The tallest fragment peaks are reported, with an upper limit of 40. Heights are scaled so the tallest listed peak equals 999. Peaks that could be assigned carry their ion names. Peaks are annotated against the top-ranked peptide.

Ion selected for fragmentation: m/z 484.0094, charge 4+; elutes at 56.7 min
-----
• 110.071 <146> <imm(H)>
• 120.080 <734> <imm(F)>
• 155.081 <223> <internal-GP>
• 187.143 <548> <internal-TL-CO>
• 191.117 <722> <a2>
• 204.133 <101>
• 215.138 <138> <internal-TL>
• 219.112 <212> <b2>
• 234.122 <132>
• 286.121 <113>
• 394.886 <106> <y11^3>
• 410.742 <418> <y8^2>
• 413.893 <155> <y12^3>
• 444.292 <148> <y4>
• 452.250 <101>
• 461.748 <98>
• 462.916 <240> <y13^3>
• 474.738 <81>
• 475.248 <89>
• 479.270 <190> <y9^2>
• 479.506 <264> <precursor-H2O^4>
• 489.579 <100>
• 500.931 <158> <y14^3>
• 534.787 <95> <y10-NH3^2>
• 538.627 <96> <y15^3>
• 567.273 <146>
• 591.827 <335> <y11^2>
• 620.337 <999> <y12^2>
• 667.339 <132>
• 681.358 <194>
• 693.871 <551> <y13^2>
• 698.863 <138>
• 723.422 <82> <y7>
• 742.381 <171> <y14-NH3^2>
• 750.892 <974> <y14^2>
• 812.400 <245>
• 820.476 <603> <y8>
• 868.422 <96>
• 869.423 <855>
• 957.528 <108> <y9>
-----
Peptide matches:
* AFTLNFGPQHPAAHGVLR, probability 0.95
Precursor neutral mass: 1932.008 Da; Stretches of unproven order: A1-F2, P8-Q9, A12-H14, G15-R18

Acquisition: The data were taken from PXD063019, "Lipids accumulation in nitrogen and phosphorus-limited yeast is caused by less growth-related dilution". Species listed for the study: Yarrowia lipolytica and Rhodotorula toruloides. Sample conditions: strain: IFO0880; material: cells; method: label-free data-dependent acquisition, Orbitrap Fusion Lumos. For digestion, trypsin was used. Ions fragmented via HCD.